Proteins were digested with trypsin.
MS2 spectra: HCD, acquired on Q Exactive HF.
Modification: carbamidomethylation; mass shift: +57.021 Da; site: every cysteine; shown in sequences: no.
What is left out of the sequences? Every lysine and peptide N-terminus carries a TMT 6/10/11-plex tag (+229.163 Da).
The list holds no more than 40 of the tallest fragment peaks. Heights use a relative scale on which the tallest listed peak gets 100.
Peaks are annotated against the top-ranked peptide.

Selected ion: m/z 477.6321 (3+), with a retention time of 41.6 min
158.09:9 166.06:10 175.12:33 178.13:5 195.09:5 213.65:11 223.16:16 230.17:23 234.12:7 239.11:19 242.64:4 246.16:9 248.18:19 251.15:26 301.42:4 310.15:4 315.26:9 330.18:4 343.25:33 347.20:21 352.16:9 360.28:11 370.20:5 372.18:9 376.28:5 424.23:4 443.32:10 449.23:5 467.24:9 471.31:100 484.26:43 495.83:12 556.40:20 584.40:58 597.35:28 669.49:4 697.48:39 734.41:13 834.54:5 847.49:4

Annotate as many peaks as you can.
- y1+, 175.12
- y2+, 246.16
- y3+, 347.20
- y4+, 484.26
- y4++, 242.64
- y5+, 597.35
- y6+, 734.41
- y7+, 847.49
- b1+, 343.25
- b2+, 471.31
- b3+, 584.40
- b4+, 697.48
- b5+, 834.54
- y1-NH3+, 158.09
- y3-NH3+, 330.18
- y4-NH3+, 467.24
- y4-NH3++, 234.12
- a1+, 315.26
- a2+, 443.32
- a3+, 556.40
- a4+, 669.49
- internal-LH-CO, 223.16
- internal-HT, 239.11
- internal-LH, 251.15
- internal-HTA, 310.15
- tag ion, 230.17

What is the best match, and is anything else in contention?
LQILHIHTAR
Certainty: secure, 99%

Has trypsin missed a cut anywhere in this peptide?
Zero missed sites.